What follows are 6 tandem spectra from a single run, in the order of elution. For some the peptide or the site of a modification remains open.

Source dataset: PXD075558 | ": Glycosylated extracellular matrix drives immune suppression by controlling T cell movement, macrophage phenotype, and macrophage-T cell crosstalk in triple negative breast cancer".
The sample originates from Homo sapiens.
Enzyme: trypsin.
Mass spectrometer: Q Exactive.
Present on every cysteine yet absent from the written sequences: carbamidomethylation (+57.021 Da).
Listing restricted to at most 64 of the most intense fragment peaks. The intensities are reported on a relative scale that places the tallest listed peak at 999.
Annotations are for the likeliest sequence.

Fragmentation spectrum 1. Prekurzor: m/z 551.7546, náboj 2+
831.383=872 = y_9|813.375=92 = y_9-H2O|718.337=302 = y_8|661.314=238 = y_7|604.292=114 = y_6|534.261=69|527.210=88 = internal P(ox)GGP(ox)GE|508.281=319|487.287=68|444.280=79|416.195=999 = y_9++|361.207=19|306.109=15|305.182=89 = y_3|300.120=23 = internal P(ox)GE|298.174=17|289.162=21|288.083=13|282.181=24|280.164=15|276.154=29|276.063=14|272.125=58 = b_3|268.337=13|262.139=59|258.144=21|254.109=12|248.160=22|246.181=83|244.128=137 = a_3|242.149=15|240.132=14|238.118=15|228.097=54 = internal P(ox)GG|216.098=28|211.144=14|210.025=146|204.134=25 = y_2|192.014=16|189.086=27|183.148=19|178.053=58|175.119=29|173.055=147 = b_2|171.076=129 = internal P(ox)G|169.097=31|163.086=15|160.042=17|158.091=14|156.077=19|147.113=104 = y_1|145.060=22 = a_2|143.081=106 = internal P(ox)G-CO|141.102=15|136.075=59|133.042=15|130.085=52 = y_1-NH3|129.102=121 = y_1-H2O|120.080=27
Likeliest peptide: DGVP(ox)GGP(ox)GETGK (75%)
Observed mass: 1101.495 Da

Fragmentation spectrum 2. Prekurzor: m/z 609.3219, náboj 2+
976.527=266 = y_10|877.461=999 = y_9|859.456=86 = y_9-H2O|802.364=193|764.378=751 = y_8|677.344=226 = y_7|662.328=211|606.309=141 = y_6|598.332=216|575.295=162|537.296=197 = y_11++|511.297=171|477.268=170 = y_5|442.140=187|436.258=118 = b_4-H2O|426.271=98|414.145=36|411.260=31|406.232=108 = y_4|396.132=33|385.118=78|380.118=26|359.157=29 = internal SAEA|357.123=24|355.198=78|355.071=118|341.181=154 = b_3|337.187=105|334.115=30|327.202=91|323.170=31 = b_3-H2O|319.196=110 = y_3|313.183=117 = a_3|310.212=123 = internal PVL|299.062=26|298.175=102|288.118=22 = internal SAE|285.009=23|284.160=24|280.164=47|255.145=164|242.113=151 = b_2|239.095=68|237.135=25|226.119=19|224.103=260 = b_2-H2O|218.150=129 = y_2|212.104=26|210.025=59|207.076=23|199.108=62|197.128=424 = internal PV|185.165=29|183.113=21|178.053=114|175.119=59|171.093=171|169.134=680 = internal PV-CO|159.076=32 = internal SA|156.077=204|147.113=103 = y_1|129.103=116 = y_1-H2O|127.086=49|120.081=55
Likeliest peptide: (carb)-TPVLSAEASTAK (85%)
Modifications: carbamylation on the N-terminus
Molecular formula: C51H88N14O20
Intensity explained: 63%
From protein: Tenascin (TNC, P24821)
Protein positions: 1426-1437
Observed mass: 1216.629 Da

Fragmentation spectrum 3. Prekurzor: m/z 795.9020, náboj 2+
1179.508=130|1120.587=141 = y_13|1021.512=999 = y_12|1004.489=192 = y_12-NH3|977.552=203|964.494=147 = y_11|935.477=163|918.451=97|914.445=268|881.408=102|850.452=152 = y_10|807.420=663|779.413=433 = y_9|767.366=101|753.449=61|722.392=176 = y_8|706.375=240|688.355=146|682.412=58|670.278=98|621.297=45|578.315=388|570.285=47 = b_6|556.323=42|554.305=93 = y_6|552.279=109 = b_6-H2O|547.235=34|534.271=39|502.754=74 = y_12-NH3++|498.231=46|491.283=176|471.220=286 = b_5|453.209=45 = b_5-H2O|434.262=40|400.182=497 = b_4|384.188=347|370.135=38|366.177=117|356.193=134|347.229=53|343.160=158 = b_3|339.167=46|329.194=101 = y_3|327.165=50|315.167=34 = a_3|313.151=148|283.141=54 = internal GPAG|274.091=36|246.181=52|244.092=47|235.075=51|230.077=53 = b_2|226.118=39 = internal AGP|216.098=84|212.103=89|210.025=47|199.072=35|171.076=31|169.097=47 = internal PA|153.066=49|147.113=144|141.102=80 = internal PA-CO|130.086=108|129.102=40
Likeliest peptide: (carb)-GEIGAVGNAGPAGPAGPR (80%)
Observed mass: 1589.789 Da

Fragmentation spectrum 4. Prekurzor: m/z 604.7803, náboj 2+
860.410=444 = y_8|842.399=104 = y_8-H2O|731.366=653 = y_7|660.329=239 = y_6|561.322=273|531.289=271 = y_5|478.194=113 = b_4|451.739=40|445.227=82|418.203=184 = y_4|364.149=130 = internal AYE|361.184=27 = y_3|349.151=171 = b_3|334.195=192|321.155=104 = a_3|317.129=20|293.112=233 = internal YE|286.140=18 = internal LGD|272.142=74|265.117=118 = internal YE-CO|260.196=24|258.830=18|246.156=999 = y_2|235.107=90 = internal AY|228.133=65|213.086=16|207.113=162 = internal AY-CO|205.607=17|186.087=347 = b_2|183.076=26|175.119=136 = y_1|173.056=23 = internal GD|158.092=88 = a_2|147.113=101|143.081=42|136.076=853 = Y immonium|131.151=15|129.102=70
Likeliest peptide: (carb)-AAYEAELGDAR (85%)
Modifications: carbamylation on the N-terminus
Molecular formula: C50H77N15O20
Intensity explained: 84%
From protein: Prelamin-A/C (LMNA, P02545)
Protein positions: 79-89
Observed mass: 1207.546 Da

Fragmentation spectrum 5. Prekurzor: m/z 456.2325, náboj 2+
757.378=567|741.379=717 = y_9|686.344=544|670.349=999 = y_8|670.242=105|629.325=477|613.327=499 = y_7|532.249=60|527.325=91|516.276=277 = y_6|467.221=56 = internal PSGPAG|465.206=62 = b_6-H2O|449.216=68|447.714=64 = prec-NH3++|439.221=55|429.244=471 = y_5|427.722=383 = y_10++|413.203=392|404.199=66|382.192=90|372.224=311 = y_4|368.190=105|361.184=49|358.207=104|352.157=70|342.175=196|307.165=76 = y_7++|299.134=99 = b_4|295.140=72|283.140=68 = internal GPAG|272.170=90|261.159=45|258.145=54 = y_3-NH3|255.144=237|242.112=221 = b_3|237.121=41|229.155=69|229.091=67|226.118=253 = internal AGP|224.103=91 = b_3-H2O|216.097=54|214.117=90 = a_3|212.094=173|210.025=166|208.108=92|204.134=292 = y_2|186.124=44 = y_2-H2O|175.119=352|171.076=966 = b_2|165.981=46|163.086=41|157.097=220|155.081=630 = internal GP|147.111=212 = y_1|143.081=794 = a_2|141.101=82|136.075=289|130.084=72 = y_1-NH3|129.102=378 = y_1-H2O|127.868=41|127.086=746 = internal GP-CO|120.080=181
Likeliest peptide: GP(ox)AGPSGPAGK (50%) or GPAGP(ox)SGPAGK (25%)
Too few site-determining ions to place the modification firmly.
Observed mass: 910.450 Da

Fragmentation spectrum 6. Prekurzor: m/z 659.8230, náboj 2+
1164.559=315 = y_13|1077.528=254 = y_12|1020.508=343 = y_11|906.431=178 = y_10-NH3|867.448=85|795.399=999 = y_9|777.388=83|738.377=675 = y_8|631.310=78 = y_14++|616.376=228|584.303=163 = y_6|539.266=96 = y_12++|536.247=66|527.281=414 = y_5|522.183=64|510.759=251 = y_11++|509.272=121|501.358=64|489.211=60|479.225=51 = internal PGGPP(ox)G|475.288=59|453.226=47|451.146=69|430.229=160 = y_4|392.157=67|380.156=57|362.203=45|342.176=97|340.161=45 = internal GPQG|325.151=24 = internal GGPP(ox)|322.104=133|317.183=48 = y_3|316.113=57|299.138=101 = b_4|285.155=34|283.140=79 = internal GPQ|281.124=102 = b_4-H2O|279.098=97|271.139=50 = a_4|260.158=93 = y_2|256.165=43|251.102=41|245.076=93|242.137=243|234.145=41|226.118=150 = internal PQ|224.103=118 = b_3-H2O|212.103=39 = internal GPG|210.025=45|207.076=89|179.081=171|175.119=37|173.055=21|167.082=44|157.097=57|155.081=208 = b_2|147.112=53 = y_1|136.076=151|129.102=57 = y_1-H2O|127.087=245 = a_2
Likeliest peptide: GPSGPQGPGGPP(ox)GP(ox)K (75%)
Observed mass: 1317.631 Da